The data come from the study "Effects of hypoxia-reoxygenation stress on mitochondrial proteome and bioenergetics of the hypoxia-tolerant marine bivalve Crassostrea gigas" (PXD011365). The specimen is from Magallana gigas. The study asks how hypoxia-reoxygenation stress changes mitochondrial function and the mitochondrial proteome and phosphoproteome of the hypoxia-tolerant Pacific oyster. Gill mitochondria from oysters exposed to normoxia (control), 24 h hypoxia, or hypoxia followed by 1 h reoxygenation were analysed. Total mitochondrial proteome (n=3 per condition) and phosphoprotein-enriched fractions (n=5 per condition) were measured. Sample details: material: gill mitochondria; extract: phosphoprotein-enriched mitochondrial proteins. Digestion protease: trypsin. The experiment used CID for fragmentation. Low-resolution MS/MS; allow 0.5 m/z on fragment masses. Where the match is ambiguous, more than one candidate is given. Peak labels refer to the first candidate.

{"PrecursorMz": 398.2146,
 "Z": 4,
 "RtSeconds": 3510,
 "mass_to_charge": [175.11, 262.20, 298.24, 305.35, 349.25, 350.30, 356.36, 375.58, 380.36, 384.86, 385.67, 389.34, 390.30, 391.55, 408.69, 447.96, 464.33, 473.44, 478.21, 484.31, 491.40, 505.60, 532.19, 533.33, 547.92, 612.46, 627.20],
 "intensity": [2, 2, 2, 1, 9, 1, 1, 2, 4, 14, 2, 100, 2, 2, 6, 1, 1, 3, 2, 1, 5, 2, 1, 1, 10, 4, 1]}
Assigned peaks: 175.11 (y(1)) | 349.25 (y(3)) | 350.30 (y(3) isotope) | 473.44 (y(8)^2+) | 491.40 (b(8)-H2O^2+) | 547.92 (b(9)-H2O^2+) | 612.46 (b(10)-H2O^2+)
Rank 1: EKEEELKILESSR 90%
Elemental formula: C67H116N18O26; Calculated mass: 1588.8308 Da; Mass error: -1.0 ppm; Matched intensity: 19%; Cleavages seen: 3 of 12